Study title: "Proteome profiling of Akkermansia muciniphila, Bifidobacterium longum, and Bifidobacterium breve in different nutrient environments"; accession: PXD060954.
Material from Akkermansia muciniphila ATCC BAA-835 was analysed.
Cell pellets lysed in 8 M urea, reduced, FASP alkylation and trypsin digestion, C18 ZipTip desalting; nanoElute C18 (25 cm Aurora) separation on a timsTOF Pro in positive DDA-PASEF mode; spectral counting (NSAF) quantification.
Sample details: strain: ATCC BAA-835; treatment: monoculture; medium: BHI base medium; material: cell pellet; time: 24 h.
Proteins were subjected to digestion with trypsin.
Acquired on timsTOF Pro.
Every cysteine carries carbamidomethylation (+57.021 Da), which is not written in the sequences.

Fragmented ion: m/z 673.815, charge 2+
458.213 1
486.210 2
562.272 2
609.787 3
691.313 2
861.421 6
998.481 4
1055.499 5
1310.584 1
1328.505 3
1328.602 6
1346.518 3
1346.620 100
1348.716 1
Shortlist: {"GAYGHGLEQVCR": "99%"}
Calculated mass: 1345.6197 Da; Backbone bonds with an ion: 6 of 11; From protein: Alanine racemase (Amuc_2011, B2UP50); Taxon: Akkermansia muciniphila; Specificity: one end was not made by the enzyme; Stretches of unproven order: G1-A2, G6-L7, Q9-R12
Assignments: y4 at 562.272, y5 +E at 691.313, y7 +GL at 861.421, y8 +H at 998.481, y9 +G at 1055.499, y10 2+ +Y at 609.787, b5 at 486.210, a5 at 458.213, parent at 1346.620